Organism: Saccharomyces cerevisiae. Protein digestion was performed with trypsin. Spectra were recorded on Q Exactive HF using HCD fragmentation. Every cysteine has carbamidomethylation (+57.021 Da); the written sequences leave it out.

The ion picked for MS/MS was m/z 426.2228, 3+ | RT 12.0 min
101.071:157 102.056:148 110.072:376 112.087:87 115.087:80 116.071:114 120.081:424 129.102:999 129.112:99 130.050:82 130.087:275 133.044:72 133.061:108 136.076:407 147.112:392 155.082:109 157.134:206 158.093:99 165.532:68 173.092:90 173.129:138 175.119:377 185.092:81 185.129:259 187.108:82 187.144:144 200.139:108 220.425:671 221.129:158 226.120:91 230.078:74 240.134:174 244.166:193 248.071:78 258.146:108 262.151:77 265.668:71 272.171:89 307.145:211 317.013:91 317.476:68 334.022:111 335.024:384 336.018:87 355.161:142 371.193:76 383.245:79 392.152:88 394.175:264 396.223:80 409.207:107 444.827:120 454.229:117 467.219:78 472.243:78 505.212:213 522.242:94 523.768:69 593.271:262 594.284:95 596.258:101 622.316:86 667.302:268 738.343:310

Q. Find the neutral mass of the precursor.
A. 1275.647 Da, from (m/z − 1.00728) × 3.

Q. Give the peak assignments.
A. y1 +K at 147.11 | y2 +C at 307.15 | y3 +S at 394.18 | y4 +Q at 522.24 | y5 +A at 593.27 | b2 +EK at 258.15 | b4 +DV at 472.24 | y1-18 at 129.10 | y1-17 at 130.09 | y4-17 at 505.21 | b2-18 at 240.13 | b3-18 at 355.16 | b4-18 at 454.23 | a1 at 102.06 | Imm-Q at 101.07 | Imm-C(cam) at 133.04

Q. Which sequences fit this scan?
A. EKDVVLAQSCK [very high, 99%]